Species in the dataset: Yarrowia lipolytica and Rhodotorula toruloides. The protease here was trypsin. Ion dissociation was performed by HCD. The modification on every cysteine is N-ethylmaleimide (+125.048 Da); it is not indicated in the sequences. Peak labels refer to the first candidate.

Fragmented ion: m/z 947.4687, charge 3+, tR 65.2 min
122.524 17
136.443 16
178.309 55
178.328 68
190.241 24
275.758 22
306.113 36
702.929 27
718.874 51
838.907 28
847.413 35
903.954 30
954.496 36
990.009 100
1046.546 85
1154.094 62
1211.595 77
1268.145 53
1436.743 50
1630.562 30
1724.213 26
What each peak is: y18²⁺ at 990.009, y19²⁺ at 1046.546, y22²⁺ at 1211.595, y21²⁺ at 1154.094, y23²⁺ at 1268.145, y13²⁺ at 718.874, y13 at 1436.743, y17²⁺ at 954.496, b3 at 306.113, y15²⁺ at 847.413, y16²⁺ at 903.954, y15-NH3²⁺ at 838.907
Peptide: ASM[Oxidation]LDSQLATLQEPHETDEVNVAVVK (90%)
Formula: C120H198N32O45S | Calculated monoisotopic mass: 2839.3910 Da | Matched intensity: 69% | Bonds covered: 9 of 25 | Residues the ladder does not order: A1-M3, S6-Q7, Q12-E13, P14-K26